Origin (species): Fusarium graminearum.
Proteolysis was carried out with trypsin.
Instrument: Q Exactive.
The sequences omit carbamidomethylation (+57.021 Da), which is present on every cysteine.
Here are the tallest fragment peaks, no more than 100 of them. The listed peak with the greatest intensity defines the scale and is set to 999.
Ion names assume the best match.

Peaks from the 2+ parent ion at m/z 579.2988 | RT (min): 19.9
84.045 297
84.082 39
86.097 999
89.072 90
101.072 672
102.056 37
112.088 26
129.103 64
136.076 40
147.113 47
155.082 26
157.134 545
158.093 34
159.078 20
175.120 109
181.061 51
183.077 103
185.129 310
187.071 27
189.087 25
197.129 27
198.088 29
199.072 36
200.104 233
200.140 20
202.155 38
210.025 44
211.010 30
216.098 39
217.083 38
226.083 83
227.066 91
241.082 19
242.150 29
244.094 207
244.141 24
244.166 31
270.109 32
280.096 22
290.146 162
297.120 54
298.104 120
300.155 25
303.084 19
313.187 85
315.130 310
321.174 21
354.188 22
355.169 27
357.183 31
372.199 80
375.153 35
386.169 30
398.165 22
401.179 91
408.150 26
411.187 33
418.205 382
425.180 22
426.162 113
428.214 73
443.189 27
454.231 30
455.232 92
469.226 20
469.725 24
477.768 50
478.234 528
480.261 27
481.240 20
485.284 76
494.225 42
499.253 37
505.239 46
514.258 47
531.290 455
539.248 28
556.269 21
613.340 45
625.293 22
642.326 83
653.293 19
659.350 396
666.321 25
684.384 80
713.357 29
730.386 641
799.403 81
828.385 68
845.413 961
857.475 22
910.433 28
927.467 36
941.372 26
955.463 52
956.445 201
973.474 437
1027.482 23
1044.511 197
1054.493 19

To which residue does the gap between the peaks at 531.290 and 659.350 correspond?
Gap: 128.060 | Match: glutamine (Q) | Residue mass: 128.059

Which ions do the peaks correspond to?
mz,ion
175.120,y1 +R
290.146,y2 +S[Formyl]
418.205,y3 +Q
531.290,y4 +I
659.350,y5 +Q
730.386,y6 +A
845.413,y7 +D
973.474,y8 +Q
1044.511,y9 +A
185.129,b2 +LA
313.187,b3 +Q
428.214,b4 +D
499.253,b5 +A
158.093,y1-NH3
401.179,y3-NH3
642.326,y5-NH3
321.174,y5-H2O^2+
713.357,y6-NH3
357.183,y6-NH3^2+
828.385,y7-NH3
955.463,y8-H2O
956.445,y8-NH3
478.234,y8-H2O^2+
1027.482,y9-NH3
411.187,b4-NH3
481.240,b5-H2O
157.134,a2
159.078,int(DA-CO)
187.071,int(DA)
200.104,int(AQ)
216.098,int(QD-CO)
242.150,int(QI)
244.094,int(QD)
315.130,int(AQD)
386.169,int(AQDA)
443.189,int(QDAQ)
84.045,imm Q-NH3
86.097,imm L/I
101.072,imm Q
112.088,imm R-NH3

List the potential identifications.
LAQDAQIQS[Formyl]R
Confidence: 90%